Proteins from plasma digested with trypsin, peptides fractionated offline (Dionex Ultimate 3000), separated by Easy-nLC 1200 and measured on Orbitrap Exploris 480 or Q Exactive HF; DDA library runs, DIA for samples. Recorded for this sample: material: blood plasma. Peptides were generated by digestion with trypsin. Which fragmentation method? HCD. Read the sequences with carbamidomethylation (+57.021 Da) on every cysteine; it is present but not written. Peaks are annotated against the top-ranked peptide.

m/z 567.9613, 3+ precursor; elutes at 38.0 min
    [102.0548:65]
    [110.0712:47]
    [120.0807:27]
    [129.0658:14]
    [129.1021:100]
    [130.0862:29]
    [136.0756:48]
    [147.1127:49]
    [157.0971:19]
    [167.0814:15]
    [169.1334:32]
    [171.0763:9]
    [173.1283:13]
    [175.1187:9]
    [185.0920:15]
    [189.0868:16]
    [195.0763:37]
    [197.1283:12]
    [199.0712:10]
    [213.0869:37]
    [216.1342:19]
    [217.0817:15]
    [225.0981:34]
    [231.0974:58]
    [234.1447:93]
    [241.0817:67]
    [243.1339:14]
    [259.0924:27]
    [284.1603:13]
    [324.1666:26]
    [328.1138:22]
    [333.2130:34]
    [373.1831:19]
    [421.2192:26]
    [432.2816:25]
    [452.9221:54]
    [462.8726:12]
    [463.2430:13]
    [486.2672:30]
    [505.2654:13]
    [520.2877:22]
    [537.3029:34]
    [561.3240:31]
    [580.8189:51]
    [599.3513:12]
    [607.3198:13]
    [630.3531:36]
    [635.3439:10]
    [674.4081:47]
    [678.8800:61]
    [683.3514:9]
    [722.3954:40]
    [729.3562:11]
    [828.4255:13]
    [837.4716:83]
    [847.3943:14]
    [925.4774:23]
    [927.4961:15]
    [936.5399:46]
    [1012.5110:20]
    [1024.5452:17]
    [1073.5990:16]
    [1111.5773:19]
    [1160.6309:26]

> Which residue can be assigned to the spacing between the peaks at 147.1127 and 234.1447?
Between the peaks lies a gap of 87.0320, matching serine (S), for which the residue mass is 87.0320.

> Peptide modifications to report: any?
Negative.

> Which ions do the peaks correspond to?
y1 +K at 147.1127, y2 +S at 234.1447, y3 +V at 333.2130, y4 +V at 432.2816, y5 +E at 561.3240, y6 +L at 674.4081, y7 +Y at 837.4716, y8 +V at 936.5399, y9 +H at 1073.5990, y9(2+) at 537.3029, y10 +S at 1160.6309, y10(2+) at 580.8189, y11(2+) +V at 630.3531, y12(2+) +P at 678.8800, y12(3+) at 452.9221, y13(2+) +S at 722.3954, b2 +EE at 259.0924, y1-18 at 129.1021, y1-17 at 130.0862, y2-18 at 216.1342, b2-18 at 241.0817, b3-18 at 328.1138, b8-18 at 847.3943, a1 at 102.0548, a2 at 231.0974, internal-SP-28 at 157.0971, internal-SP-18 at 167.0814, internal-PV-28 at 169.1334, internal-SP at 185.0920, internal-ES-28 at 189.0868, internal-PV at 197.1283, internal-ES-18 at 199.0712, internal-ES at 217.0817, internal-SH at 225.0981, internal-LE at 243.1339, internal-SPV at 284.1603, internal-VSH at 324.1666, internal-PVSH at 421.2192, internal-VYLE at 505.2654, internal-PVSHV at 520.2877, internal-PVSHVY at 683.3514, H immonium at 110.0712, Y immonium at 136.0756

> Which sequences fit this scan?
EESPVSHVYLEVVSK (99%)